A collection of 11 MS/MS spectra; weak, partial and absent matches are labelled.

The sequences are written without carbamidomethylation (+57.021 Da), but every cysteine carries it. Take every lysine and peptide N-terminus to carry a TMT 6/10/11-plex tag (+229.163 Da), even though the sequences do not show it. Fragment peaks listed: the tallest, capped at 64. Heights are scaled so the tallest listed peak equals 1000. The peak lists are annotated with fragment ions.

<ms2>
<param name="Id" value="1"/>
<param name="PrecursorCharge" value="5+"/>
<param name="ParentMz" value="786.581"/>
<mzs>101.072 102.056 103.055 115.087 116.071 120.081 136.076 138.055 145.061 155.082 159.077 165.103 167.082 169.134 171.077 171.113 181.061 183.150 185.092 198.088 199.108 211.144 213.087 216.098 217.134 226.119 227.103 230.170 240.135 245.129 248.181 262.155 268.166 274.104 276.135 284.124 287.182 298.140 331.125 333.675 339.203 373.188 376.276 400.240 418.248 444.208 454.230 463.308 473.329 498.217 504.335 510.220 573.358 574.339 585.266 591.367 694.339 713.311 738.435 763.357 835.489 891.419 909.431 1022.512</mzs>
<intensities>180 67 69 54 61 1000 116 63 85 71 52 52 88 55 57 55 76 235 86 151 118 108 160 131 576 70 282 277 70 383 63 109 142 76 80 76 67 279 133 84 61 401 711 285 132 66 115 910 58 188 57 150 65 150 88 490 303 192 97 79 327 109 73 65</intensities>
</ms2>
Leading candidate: no reliable match
Measured neutral mass: 3927.869 Da

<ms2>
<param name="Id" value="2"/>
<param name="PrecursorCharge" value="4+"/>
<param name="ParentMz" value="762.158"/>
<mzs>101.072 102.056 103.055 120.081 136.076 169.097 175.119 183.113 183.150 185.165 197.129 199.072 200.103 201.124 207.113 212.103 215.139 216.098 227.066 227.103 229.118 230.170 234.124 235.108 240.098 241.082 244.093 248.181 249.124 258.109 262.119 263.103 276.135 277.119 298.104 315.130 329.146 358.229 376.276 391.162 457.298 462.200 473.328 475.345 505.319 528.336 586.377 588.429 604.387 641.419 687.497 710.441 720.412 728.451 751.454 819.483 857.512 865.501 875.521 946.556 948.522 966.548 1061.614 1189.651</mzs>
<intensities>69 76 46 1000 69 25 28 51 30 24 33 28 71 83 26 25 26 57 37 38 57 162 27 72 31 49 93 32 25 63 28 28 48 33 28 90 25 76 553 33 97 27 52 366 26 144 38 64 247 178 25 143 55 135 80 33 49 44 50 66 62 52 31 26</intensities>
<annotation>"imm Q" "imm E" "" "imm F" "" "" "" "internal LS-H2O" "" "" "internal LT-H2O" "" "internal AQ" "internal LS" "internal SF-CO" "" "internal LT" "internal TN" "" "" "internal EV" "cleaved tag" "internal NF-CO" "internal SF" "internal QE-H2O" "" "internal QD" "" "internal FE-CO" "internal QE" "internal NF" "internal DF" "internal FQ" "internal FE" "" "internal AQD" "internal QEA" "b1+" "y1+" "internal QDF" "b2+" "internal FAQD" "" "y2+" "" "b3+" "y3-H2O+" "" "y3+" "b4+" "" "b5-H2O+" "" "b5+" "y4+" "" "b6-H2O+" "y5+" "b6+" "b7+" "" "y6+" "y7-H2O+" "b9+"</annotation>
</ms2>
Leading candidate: QVALSFAQDFQEAGGSVLTNFEVK selected as M+2, 0.95
Modified residues: only the fixed ones; Protein match: L-2-hydroxyglutarate dehydrogenase, mitochondrial (L2HGDH, Q9H9P8); Measured neutral mass: 3044.603 Da (M+2 peak)

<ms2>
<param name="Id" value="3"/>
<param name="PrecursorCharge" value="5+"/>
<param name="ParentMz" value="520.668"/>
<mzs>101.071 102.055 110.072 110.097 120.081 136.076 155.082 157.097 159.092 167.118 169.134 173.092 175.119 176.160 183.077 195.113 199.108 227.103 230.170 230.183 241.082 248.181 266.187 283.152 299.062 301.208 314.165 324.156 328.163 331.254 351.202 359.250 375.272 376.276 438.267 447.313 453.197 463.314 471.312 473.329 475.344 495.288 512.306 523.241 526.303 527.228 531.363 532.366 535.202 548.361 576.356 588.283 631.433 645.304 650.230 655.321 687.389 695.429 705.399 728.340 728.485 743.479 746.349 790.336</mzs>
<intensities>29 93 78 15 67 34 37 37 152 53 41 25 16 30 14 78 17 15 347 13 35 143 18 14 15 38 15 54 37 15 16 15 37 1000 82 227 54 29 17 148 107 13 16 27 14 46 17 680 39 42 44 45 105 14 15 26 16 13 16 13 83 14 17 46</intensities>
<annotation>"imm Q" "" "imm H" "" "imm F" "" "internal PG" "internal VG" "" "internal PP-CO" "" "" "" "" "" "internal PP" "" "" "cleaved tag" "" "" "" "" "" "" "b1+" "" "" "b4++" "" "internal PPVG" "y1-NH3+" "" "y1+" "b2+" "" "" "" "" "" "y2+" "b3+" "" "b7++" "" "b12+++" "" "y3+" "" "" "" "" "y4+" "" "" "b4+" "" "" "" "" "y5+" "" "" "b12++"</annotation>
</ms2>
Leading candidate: AHGCFQDGRS(+79.97)PGPPPPVGVK selected as M+1, 0.99
Modified residues: phosphorylation on S10; Protein match: Probable E3 ubiquitin-protein ligase IRF2BPL (IRF2BPL, Q9H1B7); Measured neutral mass: 2598.304 Da (M+1 peak)

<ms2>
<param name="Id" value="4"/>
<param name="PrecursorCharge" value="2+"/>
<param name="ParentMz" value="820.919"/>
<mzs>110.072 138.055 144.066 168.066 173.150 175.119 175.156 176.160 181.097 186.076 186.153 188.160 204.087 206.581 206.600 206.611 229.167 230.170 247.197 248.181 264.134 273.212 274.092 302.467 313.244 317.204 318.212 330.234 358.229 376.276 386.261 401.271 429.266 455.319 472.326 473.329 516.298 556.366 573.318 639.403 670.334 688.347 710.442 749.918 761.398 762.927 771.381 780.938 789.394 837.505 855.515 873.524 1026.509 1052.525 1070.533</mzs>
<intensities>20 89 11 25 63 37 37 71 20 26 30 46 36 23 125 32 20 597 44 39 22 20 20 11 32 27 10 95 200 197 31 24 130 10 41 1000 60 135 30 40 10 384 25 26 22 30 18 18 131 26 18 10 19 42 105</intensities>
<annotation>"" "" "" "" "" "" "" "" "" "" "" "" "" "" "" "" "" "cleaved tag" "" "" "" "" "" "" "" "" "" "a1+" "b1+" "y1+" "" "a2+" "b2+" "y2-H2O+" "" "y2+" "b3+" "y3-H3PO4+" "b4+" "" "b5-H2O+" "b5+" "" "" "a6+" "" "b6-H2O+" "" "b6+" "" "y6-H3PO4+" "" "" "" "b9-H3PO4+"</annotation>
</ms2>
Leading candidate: QASGDTPTT(+79.97)PK, 0.95
Modified residues: phosphorylation on T9; Protein match: Calcineurin-binding protein cabin-1 (CABIN1, Q9Y6J0); Measured neutral mass: 1639.823 Da

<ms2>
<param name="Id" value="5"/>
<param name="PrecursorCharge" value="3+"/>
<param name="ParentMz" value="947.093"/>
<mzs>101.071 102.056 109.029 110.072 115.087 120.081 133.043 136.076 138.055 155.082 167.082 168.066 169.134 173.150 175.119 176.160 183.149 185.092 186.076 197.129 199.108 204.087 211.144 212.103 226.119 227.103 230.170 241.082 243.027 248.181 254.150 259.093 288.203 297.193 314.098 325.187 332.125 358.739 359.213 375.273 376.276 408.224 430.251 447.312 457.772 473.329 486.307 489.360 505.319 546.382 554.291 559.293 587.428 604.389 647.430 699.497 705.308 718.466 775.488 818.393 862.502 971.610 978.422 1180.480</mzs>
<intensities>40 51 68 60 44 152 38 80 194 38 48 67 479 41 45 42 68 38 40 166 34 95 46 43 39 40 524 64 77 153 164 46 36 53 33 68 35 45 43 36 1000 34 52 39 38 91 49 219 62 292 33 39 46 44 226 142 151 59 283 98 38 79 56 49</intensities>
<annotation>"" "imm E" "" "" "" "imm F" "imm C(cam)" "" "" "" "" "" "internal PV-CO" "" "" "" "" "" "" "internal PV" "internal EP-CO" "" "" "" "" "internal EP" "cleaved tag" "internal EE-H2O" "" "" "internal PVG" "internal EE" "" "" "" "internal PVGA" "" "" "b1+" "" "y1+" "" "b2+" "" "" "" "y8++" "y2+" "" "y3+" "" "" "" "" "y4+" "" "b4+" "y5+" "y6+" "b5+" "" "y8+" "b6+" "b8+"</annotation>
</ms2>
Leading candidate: EACDLCSDFS(+79.97)DEEPVGATGIK selected as M+1, 0.85; else EACDLCS(+79.97)DFSDEEPVGATGIK selected as M+1, 0.10
The doubt is over which residue is modified.
Modified residues: phosphorylation on S10; Protein match: DNA excision repair protein ERCC-6-like 2 (ERCC6L2, Q5T890); Measured neutral mass: 2838.257 Da (M+1 peak)

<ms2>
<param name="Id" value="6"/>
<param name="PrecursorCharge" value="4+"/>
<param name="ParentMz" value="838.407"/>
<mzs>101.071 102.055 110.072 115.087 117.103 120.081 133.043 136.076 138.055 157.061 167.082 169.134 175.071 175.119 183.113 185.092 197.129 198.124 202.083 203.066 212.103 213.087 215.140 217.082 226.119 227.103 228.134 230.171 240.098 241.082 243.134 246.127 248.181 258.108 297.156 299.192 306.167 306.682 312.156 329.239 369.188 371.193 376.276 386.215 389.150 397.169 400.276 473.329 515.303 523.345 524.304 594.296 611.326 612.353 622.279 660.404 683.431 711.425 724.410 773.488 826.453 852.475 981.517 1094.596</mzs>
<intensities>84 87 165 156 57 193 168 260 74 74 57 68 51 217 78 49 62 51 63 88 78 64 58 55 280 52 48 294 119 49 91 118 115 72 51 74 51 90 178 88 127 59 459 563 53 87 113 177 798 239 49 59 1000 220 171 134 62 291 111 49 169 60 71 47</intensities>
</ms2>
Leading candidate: not identified
Measured neutral mass: 3349.599 Da

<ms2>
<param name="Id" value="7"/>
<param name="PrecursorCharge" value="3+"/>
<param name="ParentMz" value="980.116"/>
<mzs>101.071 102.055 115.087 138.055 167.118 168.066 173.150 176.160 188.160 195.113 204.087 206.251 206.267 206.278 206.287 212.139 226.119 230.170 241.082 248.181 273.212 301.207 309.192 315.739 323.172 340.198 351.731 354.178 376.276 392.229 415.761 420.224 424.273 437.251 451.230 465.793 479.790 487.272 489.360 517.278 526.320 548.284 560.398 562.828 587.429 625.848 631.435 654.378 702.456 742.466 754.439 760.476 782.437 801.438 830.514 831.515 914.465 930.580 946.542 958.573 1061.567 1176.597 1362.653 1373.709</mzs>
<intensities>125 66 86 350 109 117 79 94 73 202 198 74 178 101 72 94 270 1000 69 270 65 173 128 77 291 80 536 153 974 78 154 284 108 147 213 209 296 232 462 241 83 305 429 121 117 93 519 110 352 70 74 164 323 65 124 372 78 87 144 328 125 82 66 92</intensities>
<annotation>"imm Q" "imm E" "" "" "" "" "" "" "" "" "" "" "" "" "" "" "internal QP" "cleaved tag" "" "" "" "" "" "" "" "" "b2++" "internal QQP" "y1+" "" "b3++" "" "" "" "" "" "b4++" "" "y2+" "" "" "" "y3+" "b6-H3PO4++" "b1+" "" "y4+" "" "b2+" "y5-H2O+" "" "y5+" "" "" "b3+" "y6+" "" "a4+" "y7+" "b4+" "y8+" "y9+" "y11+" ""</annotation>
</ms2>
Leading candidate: KDQQPS(+79.97)GS(+79.97)EGEDDDAEAALK selected as M+1, 0.99
Modified residues: phosphorylation on S6 and phosphorylation on S8; Protein match: THUMP domain-containing protein 1 (THUMPD1, Q9NXG2); Measured neutral mass: 2937.326 Da (M+1 peak)

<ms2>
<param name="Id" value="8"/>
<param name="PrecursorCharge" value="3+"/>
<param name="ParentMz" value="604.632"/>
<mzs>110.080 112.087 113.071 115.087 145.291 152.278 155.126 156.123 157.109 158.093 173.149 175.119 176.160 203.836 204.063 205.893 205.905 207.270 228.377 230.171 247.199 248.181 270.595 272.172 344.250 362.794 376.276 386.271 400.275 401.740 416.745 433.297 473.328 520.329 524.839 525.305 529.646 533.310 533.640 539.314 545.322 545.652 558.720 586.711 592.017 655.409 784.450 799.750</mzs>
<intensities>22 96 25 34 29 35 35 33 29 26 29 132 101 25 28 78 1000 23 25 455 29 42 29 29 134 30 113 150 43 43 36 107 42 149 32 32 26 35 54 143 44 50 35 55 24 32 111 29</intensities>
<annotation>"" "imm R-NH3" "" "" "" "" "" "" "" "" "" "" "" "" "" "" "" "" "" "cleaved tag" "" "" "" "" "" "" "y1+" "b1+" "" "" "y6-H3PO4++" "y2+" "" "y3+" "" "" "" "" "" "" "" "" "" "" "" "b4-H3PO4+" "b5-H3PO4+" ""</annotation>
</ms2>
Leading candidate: RS(+79.97)ISES(+79.97)SRSGK, 0.25; else RS(+79.97)ISESS(+79.97)RSGK, 0.25; else RSIS(+79.97)ESS(+79.97)RSGK, 0.15; else RSIS(+79.97)ES(+79.97)SRSGK, 0.15
The doubt is over which residue is modified.
Measured neutral mass: 1810.874 Da

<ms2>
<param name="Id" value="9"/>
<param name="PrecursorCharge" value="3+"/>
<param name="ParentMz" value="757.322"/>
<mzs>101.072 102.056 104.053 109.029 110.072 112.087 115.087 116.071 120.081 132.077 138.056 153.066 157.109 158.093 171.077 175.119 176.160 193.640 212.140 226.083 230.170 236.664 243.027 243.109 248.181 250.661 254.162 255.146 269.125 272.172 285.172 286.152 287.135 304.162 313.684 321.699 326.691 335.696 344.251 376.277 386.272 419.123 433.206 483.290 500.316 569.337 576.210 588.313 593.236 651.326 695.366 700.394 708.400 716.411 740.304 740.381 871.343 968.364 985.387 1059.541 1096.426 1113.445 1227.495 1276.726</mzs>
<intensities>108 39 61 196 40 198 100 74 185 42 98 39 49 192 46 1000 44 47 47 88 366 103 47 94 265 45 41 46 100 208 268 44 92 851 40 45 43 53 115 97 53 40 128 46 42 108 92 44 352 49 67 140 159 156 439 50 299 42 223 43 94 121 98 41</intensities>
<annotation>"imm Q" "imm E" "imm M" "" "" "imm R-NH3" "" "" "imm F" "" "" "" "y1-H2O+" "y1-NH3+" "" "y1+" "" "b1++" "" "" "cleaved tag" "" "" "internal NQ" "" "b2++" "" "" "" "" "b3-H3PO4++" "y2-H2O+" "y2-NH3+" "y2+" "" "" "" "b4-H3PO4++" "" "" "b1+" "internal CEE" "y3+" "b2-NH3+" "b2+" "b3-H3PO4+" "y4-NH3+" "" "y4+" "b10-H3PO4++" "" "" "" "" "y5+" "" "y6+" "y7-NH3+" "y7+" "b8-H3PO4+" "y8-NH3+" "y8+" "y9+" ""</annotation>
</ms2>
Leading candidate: RNS(+79.97)TSSTNQNMFCEER, 0.95
Modified residues: phosphorylation on S3; Protein match: GATOR1 complex protein DEPDC5 (DEPDC5, O75140); Measured neutral mass: 2268.944 Da

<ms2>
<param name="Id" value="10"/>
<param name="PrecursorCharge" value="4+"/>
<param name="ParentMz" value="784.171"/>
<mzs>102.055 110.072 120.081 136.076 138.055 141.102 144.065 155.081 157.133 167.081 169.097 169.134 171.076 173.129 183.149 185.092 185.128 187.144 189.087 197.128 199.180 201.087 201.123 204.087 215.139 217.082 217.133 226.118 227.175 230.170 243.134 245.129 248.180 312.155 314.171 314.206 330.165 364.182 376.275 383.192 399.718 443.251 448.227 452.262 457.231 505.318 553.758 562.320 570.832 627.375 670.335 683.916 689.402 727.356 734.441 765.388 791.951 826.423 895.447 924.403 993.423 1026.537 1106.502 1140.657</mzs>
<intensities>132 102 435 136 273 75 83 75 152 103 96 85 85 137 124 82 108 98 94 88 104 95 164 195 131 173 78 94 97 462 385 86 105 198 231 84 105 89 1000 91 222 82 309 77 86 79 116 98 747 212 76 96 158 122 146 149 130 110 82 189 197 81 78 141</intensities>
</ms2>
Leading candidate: not identified
Measured neutral mass: 3132.655 Da

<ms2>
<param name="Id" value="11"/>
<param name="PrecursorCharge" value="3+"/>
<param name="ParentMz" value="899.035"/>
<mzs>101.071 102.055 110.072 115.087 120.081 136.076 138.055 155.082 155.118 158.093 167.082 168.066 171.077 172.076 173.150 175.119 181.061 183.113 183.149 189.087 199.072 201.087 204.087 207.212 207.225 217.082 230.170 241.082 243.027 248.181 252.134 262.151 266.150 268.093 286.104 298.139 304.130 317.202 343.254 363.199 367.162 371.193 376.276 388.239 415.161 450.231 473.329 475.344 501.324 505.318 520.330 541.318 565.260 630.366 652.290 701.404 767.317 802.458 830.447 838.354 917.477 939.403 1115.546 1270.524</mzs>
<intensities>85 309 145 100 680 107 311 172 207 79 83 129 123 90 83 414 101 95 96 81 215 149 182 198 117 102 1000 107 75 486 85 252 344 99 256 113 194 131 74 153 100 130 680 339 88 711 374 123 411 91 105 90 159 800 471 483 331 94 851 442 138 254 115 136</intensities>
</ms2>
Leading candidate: unassigned
Measured neutral mass: 2694.083 Da

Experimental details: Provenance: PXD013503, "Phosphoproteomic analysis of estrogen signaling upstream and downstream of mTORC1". The sample was taken from Homo sapiens. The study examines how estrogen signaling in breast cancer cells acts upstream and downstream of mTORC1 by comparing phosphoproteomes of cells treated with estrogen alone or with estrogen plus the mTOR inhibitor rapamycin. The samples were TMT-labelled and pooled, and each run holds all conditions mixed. Data were collected on Q Exactive.